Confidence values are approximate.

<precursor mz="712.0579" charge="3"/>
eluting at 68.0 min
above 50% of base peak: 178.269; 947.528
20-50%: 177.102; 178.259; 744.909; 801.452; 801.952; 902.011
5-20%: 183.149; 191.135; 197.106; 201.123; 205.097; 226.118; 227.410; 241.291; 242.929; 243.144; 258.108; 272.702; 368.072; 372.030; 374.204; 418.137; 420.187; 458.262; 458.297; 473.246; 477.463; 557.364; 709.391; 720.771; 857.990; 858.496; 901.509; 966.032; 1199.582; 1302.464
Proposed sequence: GFQSLLAEVNKPGTQYLLR (confidence 90%)
Modified residues: none | Chemical formula: C97H156N26O28 | Bond coverage: 7 of 18 | Neutral mass: 2133.152 Da | Order taken from the database: G1-F2, E8-K11, P12-R19
Interpreted peaks: 947.528 = y8, 709.391 = y12²⁺, 744.909 = y13²⁺, 801.452 = y14²⁺, 857.990 = y15²⁺, 901.509 = y16²⁺, 205.097 = b2, 420.187 = b4, 177.102 = a2, 201.123 = int(SL), 243.144 = int(NK), 801.952 = y14²⁺ isotope, 858.496 = y15²⁺ isotope, 902.011 = y16²⁺ isotope

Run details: Sample conditions: organism: Papio (baboon). Protease used: trypsin. Instrument and fragmentation method: Orbitrap Fusion Lumos, HCD.